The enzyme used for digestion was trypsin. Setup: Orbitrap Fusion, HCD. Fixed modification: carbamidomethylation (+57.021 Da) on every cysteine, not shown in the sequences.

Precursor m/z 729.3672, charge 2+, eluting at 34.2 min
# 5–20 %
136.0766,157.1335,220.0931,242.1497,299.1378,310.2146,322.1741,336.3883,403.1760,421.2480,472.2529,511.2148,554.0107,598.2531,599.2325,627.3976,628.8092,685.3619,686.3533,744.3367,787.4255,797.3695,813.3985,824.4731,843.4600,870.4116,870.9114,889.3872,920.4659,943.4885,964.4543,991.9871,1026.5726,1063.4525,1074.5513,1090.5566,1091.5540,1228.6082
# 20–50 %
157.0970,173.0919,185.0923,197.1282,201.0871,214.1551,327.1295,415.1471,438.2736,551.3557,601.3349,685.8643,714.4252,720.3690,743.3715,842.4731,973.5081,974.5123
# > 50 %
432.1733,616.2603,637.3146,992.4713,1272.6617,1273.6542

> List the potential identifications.
#1 QLPVIYQPSPDNS: 99%

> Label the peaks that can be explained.
Y immonium 136.0766, a2 214.1551, y2 220.0931, b2 242.1497, int. LPV 310.2146, b3-17 322.1741, int. PDN 327.1295, y4-17 415.1471, b4-17 421.2480, y4 432.1733, b4 438.2736, int. PSPDN 511.2148, b5 551.3557, y6-18 598.2531, y6-17 599.2325, int. PVIYQ 601.3349, y6 616.2603, b6 714.4252, p-18^2 720.3690, b7-18 824.4731, b7 842.4731, b9 1026.5726